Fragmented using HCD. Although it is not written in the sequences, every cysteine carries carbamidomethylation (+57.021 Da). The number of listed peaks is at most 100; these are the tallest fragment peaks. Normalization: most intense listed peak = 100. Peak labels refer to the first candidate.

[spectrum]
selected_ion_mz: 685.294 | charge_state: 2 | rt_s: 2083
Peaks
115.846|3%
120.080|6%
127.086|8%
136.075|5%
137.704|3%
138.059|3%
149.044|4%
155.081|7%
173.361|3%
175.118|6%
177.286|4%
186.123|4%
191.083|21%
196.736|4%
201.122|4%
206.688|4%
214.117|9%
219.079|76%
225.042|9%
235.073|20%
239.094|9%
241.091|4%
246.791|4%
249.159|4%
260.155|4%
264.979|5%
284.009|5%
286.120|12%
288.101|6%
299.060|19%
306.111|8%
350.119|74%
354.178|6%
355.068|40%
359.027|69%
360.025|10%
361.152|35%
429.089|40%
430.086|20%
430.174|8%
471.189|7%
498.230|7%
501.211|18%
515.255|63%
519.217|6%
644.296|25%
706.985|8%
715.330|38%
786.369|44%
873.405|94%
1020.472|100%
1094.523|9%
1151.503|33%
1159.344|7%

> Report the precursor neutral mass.
1368.573 Da, calculated as (m/z − 1.00728) × 2.

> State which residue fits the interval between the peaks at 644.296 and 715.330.
The residue mass of alanine (A) is 71.037, which matches the gap of 71.034.

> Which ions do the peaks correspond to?
y1 (175.118) | y4 (515.255) | y5 (644.296) | y6 (715.330) | y7 (786.369) | y8 (873.405) | y9 (1020.472) | y10 (1151.503) | b2 (219.079) | b3 (350.119) | y4-17 (498.230) | b2-64 (155.081) | b3-64 (286.120) | a2 (191.083) | imm F (120.080)

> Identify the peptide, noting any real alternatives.
1. M(ox)AMFSAAEPNER (0.99)